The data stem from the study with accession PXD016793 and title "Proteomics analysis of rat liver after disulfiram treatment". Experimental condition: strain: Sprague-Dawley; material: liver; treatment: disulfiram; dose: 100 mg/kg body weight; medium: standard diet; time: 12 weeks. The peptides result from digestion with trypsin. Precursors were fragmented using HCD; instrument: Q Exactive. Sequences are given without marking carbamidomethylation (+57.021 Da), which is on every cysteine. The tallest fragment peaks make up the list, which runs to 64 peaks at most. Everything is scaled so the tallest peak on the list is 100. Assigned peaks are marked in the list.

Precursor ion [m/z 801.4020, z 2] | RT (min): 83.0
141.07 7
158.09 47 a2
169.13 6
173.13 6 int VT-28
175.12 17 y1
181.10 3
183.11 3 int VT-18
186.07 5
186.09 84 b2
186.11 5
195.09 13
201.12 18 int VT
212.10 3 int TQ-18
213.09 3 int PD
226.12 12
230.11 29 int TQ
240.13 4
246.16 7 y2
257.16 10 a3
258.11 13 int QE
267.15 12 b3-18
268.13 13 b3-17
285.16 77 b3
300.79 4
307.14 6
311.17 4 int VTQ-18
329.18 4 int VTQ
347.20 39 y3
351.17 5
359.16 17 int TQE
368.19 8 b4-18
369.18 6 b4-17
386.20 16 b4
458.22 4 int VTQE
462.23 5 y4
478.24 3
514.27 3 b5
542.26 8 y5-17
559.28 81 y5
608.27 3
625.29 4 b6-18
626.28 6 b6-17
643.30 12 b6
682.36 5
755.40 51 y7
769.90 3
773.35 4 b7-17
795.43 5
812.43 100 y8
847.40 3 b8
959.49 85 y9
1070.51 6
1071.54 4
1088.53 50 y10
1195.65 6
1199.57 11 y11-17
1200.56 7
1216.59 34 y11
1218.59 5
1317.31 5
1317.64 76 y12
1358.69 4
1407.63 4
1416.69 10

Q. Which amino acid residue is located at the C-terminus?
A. Arginine, R.

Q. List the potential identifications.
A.
- NAVTQEFGPVPDTAR, 99%